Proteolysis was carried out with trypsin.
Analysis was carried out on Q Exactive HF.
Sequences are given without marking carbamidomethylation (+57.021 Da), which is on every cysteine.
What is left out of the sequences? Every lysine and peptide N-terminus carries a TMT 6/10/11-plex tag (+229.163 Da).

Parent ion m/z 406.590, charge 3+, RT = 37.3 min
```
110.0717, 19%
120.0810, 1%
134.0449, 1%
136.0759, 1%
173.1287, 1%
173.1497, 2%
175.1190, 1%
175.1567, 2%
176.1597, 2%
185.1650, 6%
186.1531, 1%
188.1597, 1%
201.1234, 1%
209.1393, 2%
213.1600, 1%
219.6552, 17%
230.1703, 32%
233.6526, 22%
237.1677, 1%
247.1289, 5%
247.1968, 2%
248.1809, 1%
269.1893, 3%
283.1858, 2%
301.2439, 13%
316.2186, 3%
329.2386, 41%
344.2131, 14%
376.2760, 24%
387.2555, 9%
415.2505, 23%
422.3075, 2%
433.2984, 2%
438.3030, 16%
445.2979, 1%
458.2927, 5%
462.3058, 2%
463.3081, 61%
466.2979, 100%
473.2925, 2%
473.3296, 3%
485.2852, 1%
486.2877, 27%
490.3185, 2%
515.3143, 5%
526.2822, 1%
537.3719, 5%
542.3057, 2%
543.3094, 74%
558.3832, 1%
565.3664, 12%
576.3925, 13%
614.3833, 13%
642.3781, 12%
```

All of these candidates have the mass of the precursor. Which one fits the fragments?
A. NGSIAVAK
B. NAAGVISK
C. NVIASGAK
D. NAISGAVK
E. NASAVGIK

Answer: B
Matches (b and y ions) = 2 for A, 8 for B, 2 for C, 3 for D and 3 for E.

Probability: 90%
Labelled peaks: 376.2760 is y1 | 463.3081 is y2 | 576.3925 is y3 | 344.2131 is b1 | 415.2505 is b2 | 486.2877 is b3 | 543.3094 is b4 | 642.3781 is b5 | 445.2979 is y2-H2O | 558.3832 is y3-H2O | 526.2822 is b4-NH3 | 316.2186 is a1 | 387.2555 is a2 | 458.2927 is a3 | 515.3143 is a4 | 614.3833 is a5 | 173.1287 is int. IS-CO | 185.1650 is int. VI-CO | 201.1234 is int. IS | 213.1600 is int. VI | 230.1703 is intact tag